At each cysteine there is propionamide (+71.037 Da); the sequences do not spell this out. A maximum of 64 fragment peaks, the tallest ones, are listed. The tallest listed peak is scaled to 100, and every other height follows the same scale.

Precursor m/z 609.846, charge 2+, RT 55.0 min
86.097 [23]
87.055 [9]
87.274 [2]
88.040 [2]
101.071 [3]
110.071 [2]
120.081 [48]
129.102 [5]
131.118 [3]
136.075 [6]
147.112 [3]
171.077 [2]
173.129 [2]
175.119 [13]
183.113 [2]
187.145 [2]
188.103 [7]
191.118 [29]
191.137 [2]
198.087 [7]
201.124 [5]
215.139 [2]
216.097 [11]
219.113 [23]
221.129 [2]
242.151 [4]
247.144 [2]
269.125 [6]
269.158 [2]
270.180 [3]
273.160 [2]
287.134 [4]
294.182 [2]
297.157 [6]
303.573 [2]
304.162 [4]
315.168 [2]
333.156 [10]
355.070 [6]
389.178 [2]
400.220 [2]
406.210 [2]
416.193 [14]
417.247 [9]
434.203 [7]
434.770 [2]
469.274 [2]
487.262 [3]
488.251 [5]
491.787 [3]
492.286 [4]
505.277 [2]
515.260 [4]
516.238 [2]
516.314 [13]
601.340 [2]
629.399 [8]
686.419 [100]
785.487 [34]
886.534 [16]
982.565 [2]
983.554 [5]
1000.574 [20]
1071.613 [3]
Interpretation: FANTVGLVIER [near certain]
Modified residues: none | Theoretical neutral mass: 1217.6768 Da | Cleavages seen: 10 of 10 | From protein: 3-hydroxyanthranilate 3,4-dioxygenase (HAAO, Q0VCA8) | Protein positions: 96-106 | Stretches of unproven order: none
Fragment ions: imm(L/I) (86.097); imm(N) (87.055); imm(F) (120.081); int(TV-CO) (173.129); y1 (175.119); int(TV-H2O) (183.113); int(NT-CO) (188.103); a2 (191.118); int(NT-H2O) (198.087); int(TV) (201.124); int(NT) (216.097); b2 (219.113); int(VGL) (270.180); y2-NH3 (287.134); int(NTV-H2O) (297.157); y2 (304.162); int(NTV) (315.168); b3 (333.156); y3-NH3 (400.220); a4 (406.210); b4-H2O (416.193); y3 (417.247); b4 (434.203); y8-H2O++ (434.770); y9-H2O++ (491.787); b5-H2O (515.260); y4 (516.314); y5 (629.399); y6 (686.419); y7 (785.487); y8 (886.534); y9-H2O (982.565); y9-NH3 (983.554); y9 (1000.574); y10 (1071.613)

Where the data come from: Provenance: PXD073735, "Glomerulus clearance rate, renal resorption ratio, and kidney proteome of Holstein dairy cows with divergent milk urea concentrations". Source species: Bos taurus. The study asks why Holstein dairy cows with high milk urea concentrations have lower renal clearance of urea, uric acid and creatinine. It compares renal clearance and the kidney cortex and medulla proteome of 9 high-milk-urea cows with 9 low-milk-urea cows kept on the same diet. The sample: strain: German Holstein; material: kidney cortex and medulla; medium: total mixed ration, 15% crude protein. For digestion, trypsin was used. The data come from Q Exactive HF.